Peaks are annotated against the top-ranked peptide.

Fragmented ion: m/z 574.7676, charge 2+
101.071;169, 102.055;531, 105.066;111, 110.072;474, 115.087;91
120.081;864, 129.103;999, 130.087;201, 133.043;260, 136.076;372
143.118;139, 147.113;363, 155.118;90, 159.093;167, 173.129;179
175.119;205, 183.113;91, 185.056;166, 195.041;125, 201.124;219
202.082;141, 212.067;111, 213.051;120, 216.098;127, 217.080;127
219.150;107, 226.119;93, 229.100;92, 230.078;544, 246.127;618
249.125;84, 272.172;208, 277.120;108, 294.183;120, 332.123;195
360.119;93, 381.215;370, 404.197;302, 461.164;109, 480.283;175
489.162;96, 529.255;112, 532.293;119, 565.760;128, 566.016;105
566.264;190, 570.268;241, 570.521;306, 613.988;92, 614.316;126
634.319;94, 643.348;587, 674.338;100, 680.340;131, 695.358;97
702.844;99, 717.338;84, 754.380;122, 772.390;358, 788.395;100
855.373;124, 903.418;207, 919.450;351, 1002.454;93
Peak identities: y1 at 147.113 | y2 at 294.183 | y3 at 381.215 | y4 at 480.283 | y5 at 643.348 | y6 at 772.390 | b2 at 230.078 | y1-H2O at 129.103 | y1-NH3 at 130.087 | y6-H2O at 754.380 | b2-H2O at 212.067 | b2-NH3 at 213.051 | b3-NH3 at 360.119 | b4-NH3 at 489.162 | a2 at 202.082 | precursor-H2O++ at 565.760 | immonium E at 102.055 | immonium F at 120.081 | immonium Y at 136.076
Plausible peptides:
- DNFEYVSFK 0.99
Mods: none
Formula: C54H73N11O17
Monoisotopic mass: 1147.5186 Da
Bonds covered: 7 of 8
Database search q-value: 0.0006
Measured neutral mass: 1147.521 Da
Cleavage: one end was not made by the enzyme

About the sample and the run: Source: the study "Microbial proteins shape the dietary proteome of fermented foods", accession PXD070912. Metaproteomic survey of 17 fermented foods, each analysed in triplicate, to measure how much microbial protein contributes to the food proteome. This subset holds three tempeh runs. The sample: material: tempeh; extract: SDS lysate, S-Trap tryptic peptides. Protease: trypsin. Spectra were recorded on Orbitrap Exploris 480 using HCD fragmentation.